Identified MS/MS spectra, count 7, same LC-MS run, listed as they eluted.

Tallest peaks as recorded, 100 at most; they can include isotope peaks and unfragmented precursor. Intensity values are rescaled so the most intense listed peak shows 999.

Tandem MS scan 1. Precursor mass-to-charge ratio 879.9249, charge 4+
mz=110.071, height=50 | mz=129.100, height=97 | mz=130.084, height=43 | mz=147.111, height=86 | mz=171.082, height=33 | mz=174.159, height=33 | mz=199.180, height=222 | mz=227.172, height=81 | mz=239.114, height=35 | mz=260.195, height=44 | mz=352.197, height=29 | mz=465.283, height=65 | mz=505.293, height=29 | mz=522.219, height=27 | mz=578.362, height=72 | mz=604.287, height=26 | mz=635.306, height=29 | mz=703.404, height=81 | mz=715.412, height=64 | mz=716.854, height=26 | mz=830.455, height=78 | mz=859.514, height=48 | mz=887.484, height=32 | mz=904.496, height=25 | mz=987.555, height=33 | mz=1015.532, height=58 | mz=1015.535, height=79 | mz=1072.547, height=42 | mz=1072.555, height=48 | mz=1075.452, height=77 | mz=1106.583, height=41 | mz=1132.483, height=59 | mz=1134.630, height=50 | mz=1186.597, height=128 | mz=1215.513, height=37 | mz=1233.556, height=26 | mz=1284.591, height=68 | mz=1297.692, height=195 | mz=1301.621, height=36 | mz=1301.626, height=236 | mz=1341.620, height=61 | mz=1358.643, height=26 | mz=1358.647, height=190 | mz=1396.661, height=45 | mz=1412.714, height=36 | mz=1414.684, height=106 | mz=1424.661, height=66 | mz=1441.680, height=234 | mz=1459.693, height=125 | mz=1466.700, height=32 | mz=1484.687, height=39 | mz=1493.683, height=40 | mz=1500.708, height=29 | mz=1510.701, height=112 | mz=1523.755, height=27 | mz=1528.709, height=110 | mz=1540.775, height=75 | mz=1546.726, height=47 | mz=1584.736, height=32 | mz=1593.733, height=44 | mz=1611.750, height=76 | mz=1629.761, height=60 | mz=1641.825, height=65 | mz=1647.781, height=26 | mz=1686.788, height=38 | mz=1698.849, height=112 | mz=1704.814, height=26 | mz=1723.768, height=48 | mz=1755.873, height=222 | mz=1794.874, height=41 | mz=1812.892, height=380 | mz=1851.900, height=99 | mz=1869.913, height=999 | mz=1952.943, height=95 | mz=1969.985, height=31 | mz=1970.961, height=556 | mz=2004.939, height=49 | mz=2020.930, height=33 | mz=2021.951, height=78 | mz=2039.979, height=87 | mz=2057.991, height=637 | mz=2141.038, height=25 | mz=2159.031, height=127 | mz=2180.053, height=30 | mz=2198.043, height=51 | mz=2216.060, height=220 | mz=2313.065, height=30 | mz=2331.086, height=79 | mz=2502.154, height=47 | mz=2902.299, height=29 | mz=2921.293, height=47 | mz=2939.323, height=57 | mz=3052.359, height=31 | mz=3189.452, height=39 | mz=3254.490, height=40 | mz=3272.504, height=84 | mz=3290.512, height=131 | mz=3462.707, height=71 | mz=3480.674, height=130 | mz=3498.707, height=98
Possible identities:
1. LITHIHDGQGNDGTSTGGGGTQDYFQRPTSGTLK (very strong, 99%)
Annotation: 110.071 is imm(H); 130.084 is y1-NH3; 147.111 is y1; 199.180 is a2; 227.172 is b2; 239.114 is int TH; 260.195 is y2; 352.197 is y7++; 465.283 is b4; 505.293 is y5; 578.362 is b5; 703.404 is y7; 830.455 is b7; 887.484 is b8; 987.555 is y9; 1015.532 is b9; 1072.555 is b10; 1134.630 is y10; 1186.597 is b11; 1284.591 is b12-NH3; 1297.692 is y11; 1301.621 is b12; 1341.620 is b13-NH3; 1358.643 is b13; 1412.714 is y12; 1441.680 is b14-H2O; 1459.693 is b14; 1523.755 is y13-NH3; 1528.709 is b15-H2O; 1540.775 is y13; 1546.726 is b15; 1629.761 is b16-H2O; 1641.825 is y14; 1647.781 is b16; 1686.788 is b17-H2O; 1698.849 is y15; 1704.814 is b17; 1755.873 is y16; 1794.874 is y17-H2O; 1812.892 is y17; 1851.900 is y18-H2O; 1869.913 is y18; 1952.943 is y19-H2O; 1970.961 is y19; 2039.979 is y20-H2O; 2057.991 is y20; 2141.038 is y21-H2O; 2159.031 is y21; 2198.043 is y22-H2O; 2216.060 is y22; 2313.065 is y23-H2O; 2331.086 is y23; 2502.154 is y25; 2921.293 is y29-H2O; 2939.323 is y29; 3189.452 is y31; 3272.504 is y32-H2O; 3290.512 is y32

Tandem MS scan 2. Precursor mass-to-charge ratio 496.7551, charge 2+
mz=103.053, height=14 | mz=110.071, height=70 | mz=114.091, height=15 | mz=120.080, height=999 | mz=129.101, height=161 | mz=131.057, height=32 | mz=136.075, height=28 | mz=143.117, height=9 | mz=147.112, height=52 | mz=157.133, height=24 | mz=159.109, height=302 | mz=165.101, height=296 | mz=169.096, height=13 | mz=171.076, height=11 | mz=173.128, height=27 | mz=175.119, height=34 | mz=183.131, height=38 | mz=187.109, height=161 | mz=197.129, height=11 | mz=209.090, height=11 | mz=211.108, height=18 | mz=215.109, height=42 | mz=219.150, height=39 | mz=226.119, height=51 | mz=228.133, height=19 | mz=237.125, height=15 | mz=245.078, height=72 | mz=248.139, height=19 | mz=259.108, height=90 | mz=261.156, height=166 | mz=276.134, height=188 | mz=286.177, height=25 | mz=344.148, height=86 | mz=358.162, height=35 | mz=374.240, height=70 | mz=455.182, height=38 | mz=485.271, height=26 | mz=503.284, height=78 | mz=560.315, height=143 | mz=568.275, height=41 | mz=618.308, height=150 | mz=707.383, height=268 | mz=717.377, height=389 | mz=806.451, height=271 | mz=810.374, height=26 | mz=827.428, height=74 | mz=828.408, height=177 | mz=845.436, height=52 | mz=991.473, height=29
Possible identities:
1. FQVDELNK (very strong, 99%)
Annotation: 120.080 is imm(F); 129.101 is y1-H2O; 147.112 is y1; 228.133 is int QV; 245.078 is int DE; 248.139 is a2; 259.108 is b2-NH3; 261.156 is y2; 276.134 is b2; 358.162 is int DEL; 374.240 is y3; 485.271 is y4-H2O; 503.284 is y4; 618.308 is y5; 717.377 is y6; 827.428 is y7-H2O; 828.408 is y7-NH3; 845.436 is y7

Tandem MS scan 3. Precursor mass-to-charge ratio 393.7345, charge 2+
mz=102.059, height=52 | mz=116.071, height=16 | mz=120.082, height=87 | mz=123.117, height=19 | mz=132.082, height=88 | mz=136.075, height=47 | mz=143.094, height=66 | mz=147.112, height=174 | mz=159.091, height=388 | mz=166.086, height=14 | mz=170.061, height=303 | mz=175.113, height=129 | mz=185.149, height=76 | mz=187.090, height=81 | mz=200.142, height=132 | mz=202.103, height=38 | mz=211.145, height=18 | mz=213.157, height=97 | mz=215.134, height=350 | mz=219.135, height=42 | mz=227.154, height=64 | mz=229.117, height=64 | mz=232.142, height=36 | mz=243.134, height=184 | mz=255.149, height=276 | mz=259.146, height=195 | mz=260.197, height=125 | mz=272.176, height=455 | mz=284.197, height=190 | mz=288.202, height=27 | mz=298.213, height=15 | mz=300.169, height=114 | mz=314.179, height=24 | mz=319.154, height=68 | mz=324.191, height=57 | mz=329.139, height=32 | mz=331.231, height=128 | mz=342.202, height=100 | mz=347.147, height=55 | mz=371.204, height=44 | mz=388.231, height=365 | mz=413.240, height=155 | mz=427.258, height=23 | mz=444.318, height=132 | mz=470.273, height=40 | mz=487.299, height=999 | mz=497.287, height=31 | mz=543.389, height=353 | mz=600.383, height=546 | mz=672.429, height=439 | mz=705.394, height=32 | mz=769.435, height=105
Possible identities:
1. WLVGVGR (strong, 95%)
Annotation: 159.091 is imm(W); 232.142 is y2; 272.176 is a2; 300.169 is b2; 314.179 is y3-NH3; 371.204 is y4-NH3; 388.231 is y4; 470.273 is y5-NH3; 487.299 is y5; 600.383 is y6

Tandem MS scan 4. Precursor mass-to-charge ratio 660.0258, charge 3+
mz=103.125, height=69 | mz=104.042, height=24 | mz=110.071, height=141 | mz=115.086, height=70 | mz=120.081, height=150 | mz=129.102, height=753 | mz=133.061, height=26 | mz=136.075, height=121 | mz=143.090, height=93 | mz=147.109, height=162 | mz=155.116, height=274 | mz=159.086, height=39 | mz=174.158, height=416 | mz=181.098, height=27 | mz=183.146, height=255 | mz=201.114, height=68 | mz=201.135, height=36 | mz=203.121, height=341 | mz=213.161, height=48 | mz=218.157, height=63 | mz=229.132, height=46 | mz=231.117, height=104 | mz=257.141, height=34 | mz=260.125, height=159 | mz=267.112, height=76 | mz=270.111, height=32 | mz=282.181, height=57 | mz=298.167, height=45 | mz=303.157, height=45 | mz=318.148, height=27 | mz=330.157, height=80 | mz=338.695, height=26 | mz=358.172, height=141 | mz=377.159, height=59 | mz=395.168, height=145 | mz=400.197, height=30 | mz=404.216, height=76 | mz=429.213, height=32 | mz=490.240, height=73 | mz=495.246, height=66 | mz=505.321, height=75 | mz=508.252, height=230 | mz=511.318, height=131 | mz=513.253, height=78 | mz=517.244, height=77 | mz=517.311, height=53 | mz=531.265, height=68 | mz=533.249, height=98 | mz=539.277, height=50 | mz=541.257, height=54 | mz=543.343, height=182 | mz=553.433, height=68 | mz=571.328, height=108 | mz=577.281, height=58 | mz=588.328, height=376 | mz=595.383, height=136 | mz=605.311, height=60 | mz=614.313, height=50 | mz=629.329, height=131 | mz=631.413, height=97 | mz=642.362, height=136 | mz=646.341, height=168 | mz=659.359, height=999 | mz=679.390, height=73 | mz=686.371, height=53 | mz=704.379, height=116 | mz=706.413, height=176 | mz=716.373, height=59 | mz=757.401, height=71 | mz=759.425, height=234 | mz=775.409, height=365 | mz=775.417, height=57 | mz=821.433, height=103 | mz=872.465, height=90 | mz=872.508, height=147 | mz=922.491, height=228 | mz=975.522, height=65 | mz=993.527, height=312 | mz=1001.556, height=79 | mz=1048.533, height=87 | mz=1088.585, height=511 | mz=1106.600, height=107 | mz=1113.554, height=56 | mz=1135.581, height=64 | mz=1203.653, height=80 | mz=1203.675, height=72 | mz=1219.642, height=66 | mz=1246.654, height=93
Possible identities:
1. EHQLPVAPIATDYPTVVK (very strong, 99%)
Annotation: 110.071 is imm(H); 129.102 is y1-H2O; 136.075 is imm(Y); 267.112 is b2; 282.181 is int API; 303.157 is b5++; 377.159 is b3-H2O; 395.168 is b3; 490.240 is b4-H2O; 508.252 is b4; 543.343 is y5; 571.328 is y16+++; 605.311 is b5; 629.329 is y12-NH3++; 686.371 is b6-H2O; 704.379 is b6; 706.413 is y6; 757.401 is b7-H2O; 775.409 is b7; 821.433 is y7; 872.465 is b8; 922.491 is y8; 975.522 is y9-H2O; 993.527 is y9; 1088.585 is y10-H2O; 1106.600 is y10; 1203.653 is y11
Probable second peptide in the scan: VMSELLLEGEAK, charge 2, m/z 659.85; its peaks: 231.117 is b2; 318.148 is b3; 404.216 is y4; 646.341 is y6; 759.425 is y7; 872.508 is y8; 1001.556 is y9

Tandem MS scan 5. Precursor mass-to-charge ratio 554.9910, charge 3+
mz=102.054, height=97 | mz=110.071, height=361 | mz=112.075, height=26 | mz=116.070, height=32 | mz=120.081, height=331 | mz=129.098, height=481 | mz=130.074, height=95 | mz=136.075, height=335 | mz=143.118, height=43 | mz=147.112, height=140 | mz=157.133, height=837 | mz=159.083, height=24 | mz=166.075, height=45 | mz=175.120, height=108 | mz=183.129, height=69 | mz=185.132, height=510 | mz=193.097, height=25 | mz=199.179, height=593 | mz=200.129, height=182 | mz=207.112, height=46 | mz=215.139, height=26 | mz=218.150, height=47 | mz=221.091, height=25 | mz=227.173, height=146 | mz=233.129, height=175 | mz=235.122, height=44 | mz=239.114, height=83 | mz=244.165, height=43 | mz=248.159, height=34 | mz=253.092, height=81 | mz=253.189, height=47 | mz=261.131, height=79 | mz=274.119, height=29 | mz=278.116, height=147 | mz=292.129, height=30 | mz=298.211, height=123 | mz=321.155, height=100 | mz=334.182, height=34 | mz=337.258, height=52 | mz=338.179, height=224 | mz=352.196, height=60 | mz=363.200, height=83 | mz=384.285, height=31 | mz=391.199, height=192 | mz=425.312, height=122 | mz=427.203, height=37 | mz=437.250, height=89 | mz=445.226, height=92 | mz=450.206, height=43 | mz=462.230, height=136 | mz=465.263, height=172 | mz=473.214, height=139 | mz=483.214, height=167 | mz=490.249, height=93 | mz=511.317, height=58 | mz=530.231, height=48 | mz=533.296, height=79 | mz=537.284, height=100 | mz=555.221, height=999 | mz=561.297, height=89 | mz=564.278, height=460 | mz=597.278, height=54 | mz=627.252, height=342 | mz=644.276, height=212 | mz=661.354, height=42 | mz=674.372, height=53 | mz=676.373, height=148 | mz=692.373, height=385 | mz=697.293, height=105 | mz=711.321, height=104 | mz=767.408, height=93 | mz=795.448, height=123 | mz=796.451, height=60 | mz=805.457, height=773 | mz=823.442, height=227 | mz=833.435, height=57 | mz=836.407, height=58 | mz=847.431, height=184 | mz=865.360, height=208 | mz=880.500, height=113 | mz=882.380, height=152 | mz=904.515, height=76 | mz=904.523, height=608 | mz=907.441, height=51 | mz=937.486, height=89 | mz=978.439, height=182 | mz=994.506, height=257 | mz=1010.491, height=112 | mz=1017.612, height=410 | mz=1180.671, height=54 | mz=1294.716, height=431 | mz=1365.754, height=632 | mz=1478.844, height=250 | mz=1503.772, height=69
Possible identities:
1. ALLAGGYLVLKPEYR (very strong, 99%)
Annotation: 102.054 is imm(E); 136.075 is imm(Y); 157.133 is a2; 175.120 is y1; 185.132 is b2; 193.097 is int GY-CO; 221.091 is int GY; 278.116 is int GGY; 298.211 is b3; 321.155 is y2-NH3; 338.179 is y2; 391.199 is int GGYL; 450.206 is y3-NH3; 564.278 is y4; 674.372 is y5-H2O; 692.373 is y5; 805.457 is y6; 904.523 is y7; 1017.612 is y8; 1180.671 is y9; 1294.716 is y11; 1365.754 is y12; 1478.844 is y13

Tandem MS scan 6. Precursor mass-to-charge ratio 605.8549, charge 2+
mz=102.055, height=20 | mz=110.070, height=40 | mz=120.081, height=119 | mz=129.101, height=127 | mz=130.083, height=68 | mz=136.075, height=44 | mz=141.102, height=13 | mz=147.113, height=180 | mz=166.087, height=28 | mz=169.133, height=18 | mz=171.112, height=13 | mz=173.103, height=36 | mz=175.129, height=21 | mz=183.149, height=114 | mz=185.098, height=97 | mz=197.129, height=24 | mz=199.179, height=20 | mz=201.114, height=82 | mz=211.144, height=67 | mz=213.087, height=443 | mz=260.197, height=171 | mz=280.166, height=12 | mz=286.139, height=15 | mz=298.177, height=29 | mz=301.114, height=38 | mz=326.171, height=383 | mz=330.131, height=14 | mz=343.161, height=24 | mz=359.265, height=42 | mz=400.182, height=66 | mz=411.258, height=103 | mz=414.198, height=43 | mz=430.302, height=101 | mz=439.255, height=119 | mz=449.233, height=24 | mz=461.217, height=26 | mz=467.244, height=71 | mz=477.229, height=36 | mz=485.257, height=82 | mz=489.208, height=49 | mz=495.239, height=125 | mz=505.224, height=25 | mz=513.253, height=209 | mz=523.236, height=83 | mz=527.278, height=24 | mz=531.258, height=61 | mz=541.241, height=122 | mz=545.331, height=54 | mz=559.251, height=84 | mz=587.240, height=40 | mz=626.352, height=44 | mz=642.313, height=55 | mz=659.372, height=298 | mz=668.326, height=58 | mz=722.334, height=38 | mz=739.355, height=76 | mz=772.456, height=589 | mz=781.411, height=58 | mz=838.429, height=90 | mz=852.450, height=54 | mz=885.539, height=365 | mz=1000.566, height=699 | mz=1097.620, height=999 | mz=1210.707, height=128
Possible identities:
1. LPDILNDAVLK (very strong, 99%)
Annotation: 129.101 is y1-H2O; 147.113 is y1; 171.112 is int AV; 183.149 is a2; 211.144 is b2; 213.087 is int PD; 260.197 is y2; 286.139 is int DAV; 298.177 is a3; 301.114 is int NDA; 326.171 is b3; 343.161 is int LND; 359.265 is y3; 400.182 is int NDAV; 411.258 is a4; 414.198 is int LNDA; 430.302 is y4; 439.255 is b4; 545.331 is y5; 659.372 is y6; 668.326 is int PDILND; 772.456 is y7; 781.411 is b7; 852.450 is b8; 885.539 is y8; 1000.566 is y9; 1097.620 is y10; 1210.707 is prec

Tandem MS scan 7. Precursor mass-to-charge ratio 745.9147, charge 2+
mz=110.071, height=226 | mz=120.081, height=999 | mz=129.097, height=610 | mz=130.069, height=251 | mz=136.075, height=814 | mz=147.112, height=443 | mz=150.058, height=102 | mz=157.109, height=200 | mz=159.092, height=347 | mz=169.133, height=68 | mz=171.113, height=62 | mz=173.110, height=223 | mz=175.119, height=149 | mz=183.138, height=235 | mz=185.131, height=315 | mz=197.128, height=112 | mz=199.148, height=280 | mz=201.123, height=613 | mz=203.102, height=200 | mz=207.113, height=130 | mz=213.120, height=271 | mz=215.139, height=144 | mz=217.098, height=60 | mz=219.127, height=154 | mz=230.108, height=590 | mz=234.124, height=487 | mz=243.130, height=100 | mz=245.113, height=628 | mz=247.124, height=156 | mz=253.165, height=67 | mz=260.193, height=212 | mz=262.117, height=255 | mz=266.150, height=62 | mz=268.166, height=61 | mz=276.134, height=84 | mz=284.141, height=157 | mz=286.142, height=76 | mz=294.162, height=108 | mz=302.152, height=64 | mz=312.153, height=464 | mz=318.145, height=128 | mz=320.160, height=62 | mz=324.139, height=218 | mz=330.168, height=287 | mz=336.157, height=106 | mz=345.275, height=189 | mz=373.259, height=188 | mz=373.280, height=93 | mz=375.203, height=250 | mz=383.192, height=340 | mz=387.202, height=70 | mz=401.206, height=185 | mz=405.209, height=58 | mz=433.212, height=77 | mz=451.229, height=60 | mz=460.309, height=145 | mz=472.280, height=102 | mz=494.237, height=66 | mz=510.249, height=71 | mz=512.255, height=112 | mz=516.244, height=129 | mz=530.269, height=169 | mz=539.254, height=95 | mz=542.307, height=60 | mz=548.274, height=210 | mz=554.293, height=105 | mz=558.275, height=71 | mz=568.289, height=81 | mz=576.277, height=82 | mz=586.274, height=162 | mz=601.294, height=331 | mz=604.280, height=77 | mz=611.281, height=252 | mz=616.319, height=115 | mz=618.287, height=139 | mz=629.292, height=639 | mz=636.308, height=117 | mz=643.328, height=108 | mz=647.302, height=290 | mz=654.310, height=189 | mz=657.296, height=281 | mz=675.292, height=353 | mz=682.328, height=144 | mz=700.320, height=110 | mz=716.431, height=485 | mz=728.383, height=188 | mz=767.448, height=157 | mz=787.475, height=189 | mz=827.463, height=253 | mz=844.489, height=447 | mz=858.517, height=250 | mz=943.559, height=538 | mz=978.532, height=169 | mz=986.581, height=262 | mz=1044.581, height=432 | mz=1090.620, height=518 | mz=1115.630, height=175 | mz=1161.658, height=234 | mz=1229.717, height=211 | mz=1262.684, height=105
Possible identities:
1. DLTAFVQGAQSLIK (very strong, 99%)
Annotation: 120.081 is imm(F); 147.112 is y1; 201.123 is a2; 260.193 is y2; 302.152 is int TAF-H2O; 312.153 is b3-H2O; 320.160 is int TAF; 330.168 is b3; 373.280 is y3; 375.203 is int FVQ; 383.192 is b4-H2O; 401.206 is b4; 460.309 is y4; 472.280 is y9++; 530.269 is b5-H2O; 548.274 is b5; 716.431 is y7; 827.463 is y8-NH3; 844.489 is y8; 943.559 is y9; 1090.620 is y10; 1161.658 is y11; 1262.684 is y12

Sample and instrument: Enzymatic digestion was performed using trypsin.